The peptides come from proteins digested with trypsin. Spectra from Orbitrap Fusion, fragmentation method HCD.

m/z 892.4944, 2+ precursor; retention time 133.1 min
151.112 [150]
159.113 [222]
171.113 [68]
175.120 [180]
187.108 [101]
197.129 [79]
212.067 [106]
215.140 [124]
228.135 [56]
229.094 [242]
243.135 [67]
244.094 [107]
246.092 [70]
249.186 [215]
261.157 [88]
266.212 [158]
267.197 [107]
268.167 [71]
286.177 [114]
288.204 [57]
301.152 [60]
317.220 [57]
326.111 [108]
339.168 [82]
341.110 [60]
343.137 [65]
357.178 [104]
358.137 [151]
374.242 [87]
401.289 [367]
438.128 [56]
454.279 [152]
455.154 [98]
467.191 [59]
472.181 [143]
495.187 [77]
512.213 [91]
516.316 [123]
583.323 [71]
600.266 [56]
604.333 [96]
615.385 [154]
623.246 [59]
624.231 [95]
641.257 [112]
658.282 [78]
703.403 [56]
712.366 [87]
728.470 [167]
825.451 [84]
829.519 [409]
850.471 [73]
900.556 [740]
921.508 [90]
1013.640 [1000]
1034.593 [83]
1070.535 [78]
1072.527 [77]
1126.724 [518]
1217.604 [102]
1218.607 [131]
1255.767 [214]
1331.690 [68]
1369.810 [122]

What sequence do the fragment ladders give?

Precursor: m/z 892.4944; charge: 2+; neutral mass: 1782.974 Da.

y ions, from the C-terminus, starting at water plus a proton (19.018):
y1 175.120: +156.102 = R
y2 288.204: +113.084 = L/I
y3 401.289: +113.085 = L/I
y4 516.316: +115.027 = D
y5 615.385: +99.069 = V
y6 728.470: +113.085 = L/I
y7 829.519: +101.049 = T
y8 900.556: +71.037 = A
y9 1013.640: +113.084 = L/I
y10 1126.724: +113.084 = L/I
y11 1255.767: +129.043 = E
y12 1369.810: +114.043 = N
Subtracting the last y ion from MH+: 414.17 = a gap of unknown composition

b ladder as read from the N-terminus, with a proton (1.007) as the base:
b2 187.108: +186.101 = tentatively S + V, order unknown
b3 301.152: +114.044 = N
b? 658.282: +357.130 = a gap of unknown composition

Between the cleavages of b 301.152 and y 1369.810, by the precursor mass: 114.03 = N

Combined: <186.101>NNNELLATLVDLLR. These steps give only the mass of each gap. Read L as L or I.

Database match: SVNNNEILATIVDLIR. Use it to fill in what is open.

SV accounts for the 186.101 gap (calc. 186.100).
The whole peptide comes to 1782.984 Da, against 1782.974 measured.

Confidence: 90%
Annotation:
y1 +R: 175.120
y2 +I: 288.204
y3 +L: 401.289
y4 +D: 516.316
y5 +V: 615.385
y6 +I: 728.470
y7 +T: 829.519
y8 +A: 900.556
y9 +L: 1013.640
y10 +I: 1126.724
y11 +E: 1255.767
y12 +N: 1369.810
b2 +SV: 187.108
b3 +N: 301.152
b6 +NNE: 658.282
b5-NH3: 512.213
b6-NH3: 641.257
a2: 159.113
internal-TI-H2O: 197.129
internal-TI: 215.140
internal-NN: 229.094
internal-EI: 243.135
internal-NE: 244.094
internal-LAT-H2O: 268.167
internal-LAT: 286.177
internal-NEI-H2O: 339.168
internal-NNN: 343.137
internal-NEI: 357.178
internal-NNE: 358.137
internal-NNNE: 472.181